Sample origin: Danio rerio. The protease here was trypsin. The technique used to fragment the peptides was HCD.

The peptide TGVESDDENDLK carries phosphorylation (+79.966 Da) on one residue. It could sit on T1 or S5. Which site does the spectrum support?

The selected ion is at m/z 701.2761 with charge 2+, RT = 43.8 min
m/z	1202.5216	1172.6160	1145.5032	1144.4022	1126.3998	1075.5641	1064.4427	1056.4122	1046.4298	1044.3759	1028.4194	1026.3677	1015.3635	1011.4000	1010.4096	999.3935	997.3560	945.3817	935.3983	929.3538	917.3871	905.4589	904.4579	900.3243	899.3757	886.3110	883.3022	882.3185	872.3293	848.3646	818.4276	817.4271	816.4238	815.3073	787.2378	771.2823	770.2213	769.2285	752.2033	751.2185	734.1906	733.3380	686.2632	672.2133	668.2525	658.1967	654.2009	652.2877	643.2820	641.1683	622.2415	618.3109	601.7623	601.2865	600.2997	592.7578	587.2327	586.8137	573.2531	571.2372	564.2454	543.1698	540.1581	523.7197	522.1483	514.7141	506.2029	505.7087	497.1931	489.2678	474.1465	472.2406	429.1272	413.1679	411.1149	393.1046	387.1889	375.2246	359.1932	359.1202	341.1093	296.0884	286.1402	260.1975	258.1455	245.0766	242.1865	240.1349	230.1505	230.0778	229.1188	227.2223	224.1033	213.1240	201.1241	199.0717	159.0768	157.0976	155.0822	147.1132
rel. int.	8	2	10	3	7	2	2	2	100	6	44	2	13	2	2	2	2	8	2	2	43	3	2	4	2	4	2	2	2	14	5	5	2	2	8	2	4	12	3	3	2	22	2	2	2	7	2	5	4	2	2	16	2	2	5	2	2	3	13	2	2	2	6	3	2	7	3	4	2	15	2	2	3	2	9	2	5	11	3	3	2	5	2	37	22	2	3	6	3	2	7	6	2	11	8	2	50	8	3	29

Assigned site S5: TGVES[Phospho]DDENDLK. Ion evidence (b2 at 159.0768, b3 at 258.1455 and y8 at 1015.3635) fits S5, not T1.

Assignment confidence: very high
Interpreted peaks:
ion	m/z
y1	147.1132
y2	260.1975
y3	375.2246
y4	489.2678
y5	618.3109
y6	733.3380
y7	848.3646
y8	1015.3635
y9	1144.4022
y10++	622.2415
b2	159.0768
b3	258.1455
b4	387.1889
y2-H2O	242.1865
y4-NH3	472.2406
y5-H2O	600.2997
y5-NH3	601.2865
y8-H3PO4	917.3871
y8-H2O	997.3560
y9-H3PO4	1046.4298
y9-H2O	1126.3998
y9-H3PO4++	523.7197
y10-H3PO4	1145.5032
y10-H3PO4++	573.2531
y11-H3PO4	1202.5216
y11-H3PO4++	601.7623
b3-H2O	240.1349
b6-H3PO4	571.2372
b7-H3PO4	686.2632
b8-H3PO4	815.3073
b9-H3PO4	929.3538
b10-H3PO4	1044.3759
a3	230.1505
a4	359.1932
parent-H3PO4++	652.2877
internal-GV	157.0976
internal-VE-CO	201.1241
internal-VE	229.1188
internal-ND	230.0778
internal-DE	245.0766
internal-GVE	286.1402
internal-DEN-H2O	341.1093
internal-DEN	359.1202
internal-DDEN	474.1465